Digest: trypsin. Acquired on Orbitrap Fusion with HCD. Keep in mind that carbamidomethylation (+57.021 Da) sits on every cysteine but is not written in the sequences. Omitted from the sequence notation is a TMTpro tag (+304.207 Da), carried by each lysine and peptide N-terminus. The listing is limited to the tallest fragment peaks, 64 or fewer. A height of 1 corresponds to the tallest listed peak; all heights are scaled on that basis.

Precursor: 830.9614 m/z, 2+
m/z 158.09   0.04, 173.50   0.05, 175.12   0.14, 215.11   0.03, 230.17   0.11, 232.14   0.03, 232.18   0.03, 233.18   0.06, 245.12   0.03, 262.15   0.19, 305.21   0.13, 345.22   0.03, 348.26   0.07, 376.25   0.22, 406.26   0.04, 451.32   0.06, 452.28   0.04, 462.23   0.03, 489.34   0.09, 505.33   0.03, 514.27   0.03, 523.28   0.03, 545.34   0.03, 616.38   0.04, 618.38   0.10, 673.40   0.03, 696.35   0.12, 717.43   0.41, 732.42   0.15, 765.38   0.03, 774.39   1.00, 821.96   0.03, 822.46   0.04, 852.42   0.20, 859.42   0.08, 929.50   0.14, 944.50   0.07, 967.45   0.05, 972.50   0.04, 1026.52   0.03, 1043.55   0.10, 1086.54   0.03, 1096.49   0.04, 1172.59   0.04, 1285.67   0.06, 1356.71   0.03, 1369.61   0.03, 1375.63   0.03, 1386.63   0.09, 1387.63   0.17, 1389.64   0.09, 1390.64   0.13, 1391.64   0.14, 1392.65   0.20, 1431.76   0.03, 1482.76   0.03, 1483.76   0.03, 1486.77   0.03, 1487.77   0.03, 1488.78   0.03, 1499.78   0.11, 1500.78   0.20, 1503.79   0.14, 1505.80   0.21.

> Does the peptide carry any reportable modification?
No, none.

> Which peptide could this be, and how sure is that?
ALENPDTASLLGR
How sure: 99%
Not ruled out: n/a

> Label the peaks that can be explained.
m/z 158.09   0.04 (y(1)-NH3), 173.50   0.05 (none), 175.12   0.14 (y(1)), 215.11   0.03 (y(2)-NH3), 230.17   0.11 (none), 232.14   0.03 (y(2)), 232.18   0.03 (none), 233.18   0.06 (none), 245.12   0.03 (none), 262.15   0.19 (none), 305.21   0.13 (cleaved tag), 345.22   0.03 (y(3)), 348.26   0.07 (a(1)), 376.25   0.22 (b(1)), 406.26   0.04 (none), 451.32   0.06 (none), 452.28   0.04 (none), 462.23   0.03 (none), 489.34   0.09 (b(2)), 505.33   0.03 (none), 514.27   0.03 (none), 523.28   0.03 (none), 545.34   0.03 (y(5)), 616.38   0.04 (y(6)), 618.38   0.10 (b(3)), 673.40   0.03 (none), 696.35   0.12 (none), 717.43   0.41 (y(7)), 732.42   0.15 (b(4)), 765.38   0.03 (none), 774.39   1.00 (none), 821.96   0.03 (parent-H2O++), 822.46   0.04 (parent-NH3++), 852.42   0.20 (none), 859.42   0.08 (none), 929.50   0.14 (y(9)), 944.50   0.07 (b(6)), 967.45   0.05 (none), 972.50   0.04 (none), 1026.52   0.03 (y(10)-NH3), 1043.55   0.10 (y(10)), 1086.54   0.03 (none), 1096.49   0.04 (none), 1172.59   0.04 (y(11)), 1285.67   0.06 (y(12)), 1356.71   0.03 (none), 1369.61   0.03 (none), 1375.63   0.03 (none), 1386.63   0.09 (none), 1387.63   0.17 (none), 1389.64   0.09 (none), 1390.64   0.13 (none), 1391.64   0.14 (none), 1392.65   0.20 (none), 1431.76   0.03 (none), 1482.76   0.03 (none), 1483.76   0.03 (none), 1486.77   0.03 (none), 1487.77   0.03 (none), 1488.78   0.03 (none), 1499.78   0.11 (none), 1500.78   0.20 (none), 1503.79   0.14 (none), 1505.80   0.21 (none).

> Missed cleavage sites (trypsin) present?
None.

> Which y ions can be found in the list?
y1, y2, y3, y5, y6, y7, y9, y10, y11 and y12.

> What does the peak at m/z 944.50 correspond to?
The signal at m/z 944.50 is annotated b(6): the first 6 residues (ALENPD), charge 1+.